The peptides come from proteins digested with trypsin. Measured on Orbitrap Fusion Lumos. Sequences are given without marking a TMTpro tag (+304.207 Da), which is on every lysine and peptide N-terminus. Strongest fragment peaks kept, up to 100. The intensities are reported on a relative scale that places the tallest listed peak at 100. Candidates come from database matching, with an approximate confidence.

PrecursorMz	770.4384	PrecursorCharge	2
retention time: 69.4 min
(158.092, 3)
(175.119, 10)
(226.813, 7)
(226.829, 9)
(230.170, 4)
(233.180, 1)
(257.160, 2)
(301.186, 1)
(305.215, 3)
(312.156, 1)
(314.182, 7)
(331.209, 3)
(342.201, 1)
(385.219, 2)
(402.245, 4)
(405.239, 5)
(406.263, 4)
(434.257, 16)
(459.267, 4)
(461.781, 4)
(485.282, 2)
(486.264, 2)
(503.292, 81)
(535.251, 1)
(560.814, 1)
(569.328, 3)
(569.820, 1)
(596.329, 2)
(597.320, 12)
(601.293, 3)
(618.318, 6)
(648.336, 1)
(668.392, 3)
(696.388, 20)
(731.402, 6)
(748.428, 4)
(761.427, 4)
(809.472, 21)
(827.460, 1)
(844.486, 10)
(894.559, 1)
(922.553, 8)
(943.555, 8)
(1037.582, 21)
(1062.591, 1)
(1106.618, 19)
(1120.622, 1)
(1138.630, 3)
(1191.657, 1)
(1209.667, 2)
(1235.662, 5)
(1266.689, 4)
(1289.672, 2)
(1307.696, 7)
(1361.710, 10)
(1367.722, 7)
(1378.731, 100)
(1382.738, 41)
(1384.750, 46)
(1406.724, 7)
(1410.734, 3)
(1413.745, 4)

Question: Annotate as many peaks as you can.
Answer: y1 +R at 175.119 | y3 +GV at 331.209 | y4 +A at 402.245 | y5 +T at 503.292 | y6 +D at 618.318 | y7 +I at 731.402 | y8 +L at 844.486 | y9 +V at 943.555 | y10 +Y at 1106.618 | b1 +E at 434.257 | b2 +Y at 597.320 | b3 +V at 696.388 | b4 +L at 809.472 | b5 +I at 922.553 | b6 +D at 1037.582 | b7 +T at 1138.630 | b8 +A at 1209.667 | b9 +G at 1266.689 | y1-NH3 at 158.092 | y2-NH3 at 257.160 | y3-NH3 at 314.182 | y4-NH3 at 385.219 | y5-H2O at 485.282 | y5-NH3 at 486.264 | y6-NH3 at 601.293 | y8-NH3 at 827.460 | b7-H2O at 1120.622 | b8-H2O at 1191.657 | a1 at 406.263 | a2 at 569.328 | a3 at 668.392 | a5 at 894.559 | parent-H2O 2+ at 761.427 | internal-LID at 342.201 | cleaved tag at 305.215

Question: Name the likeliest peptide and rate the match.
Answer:
- EYVLIDTAGVR (0.99)

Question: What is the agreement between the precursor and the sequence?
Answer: Calculation gives m/z 770.4387, hence an error of -0.4 ppm.

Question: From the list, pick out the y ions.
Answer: y1, y3, y4, y5, y6, y7, y8, y9 and y10.

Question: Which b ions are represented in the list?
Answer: b1, b2, b3, b4, b5, b6, b7, b8 and b9.

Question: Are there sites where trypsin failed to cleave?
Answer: None were missed.